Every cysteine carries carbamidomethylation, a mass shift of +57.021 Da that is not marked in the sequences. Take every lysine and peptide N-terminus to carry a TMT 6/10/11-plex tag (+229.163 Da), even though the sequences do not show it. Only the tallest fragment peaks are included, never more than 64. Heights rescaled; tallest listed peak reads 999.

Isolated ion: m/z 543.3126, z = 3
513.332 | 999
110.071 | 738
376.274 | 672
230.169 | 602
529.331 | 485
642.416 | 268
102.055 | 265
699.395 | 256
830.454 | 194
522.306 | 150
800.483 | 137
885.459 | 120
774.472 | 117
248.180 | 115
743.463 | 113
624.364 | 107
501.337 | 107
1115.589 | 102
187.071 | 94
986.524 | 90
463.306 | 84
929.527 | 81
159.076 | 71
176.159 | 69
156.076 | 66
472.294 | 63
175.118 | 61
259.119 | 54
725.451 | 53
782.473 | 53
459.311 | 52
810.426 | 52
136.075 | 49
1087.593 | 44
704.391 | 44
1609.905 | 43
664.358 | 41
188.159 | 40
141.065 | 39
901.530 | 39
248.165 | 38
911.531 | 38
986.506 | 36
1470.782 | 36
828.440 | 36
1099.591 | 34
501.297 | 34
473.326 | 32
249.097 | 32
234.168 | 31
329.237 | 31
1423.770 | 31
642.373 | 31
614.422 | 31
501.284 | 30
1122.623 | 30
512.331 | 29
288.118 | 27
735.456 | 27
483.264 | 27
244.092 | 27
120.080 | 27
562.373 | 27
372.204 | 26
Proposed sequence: WLITGEGEHK
Estimated confidence: confident
Elemental formula: C69[13C]8H120N16[15N]2O20 | Mass error: +1.5 ppm | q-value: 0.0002 | Protein: Uncharacterized protein (NEMVEDRAFT_v1g244314, A7SCK3) | Position in protein: 236-245 | Order not fixed by the main ion series: W1-L2
What each peak is: 513.332 y2; 110.071 H immonium; 376.274 y1; 230.169 cleaved tag; 529.331 b2; 642.416 b3; 102.055 E immonium; 699.395 y4; 800.483 b5; 885.459 y6; 743.463 b4; 624.364 y3-H2O; 501.337 a2; 1115.589 b8; 187.071 int. GE; 929.527 b6; 159.076 int. TG; 725.451 b4-H2O; 782.473 b5-H2O; 810.426 y5-H2O; 1087.593 a8; 141.065 int. TG-H2O; 901.530 a6; 986.506 y7; 828.440 y5; 1099.591 y8; 642.373 y3; 614.422 a3; 288.118 int. TGE; 244.092 int. GEG

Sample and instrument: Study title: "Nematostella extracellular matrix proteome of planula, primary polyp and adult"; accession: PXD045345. Sample: Nematostella vectensis. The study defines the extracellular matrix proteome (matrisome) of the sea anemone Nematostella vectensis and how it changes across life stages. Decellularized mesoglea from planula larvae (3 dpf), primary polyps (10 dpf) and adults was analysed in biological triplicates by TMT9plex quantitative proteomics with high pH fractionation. The sample: material: decellularized mesoglea (extracellular matrix). The peptides come from proteins digested with trypsin. The experiment used Q Exactive as its mass spectrometer.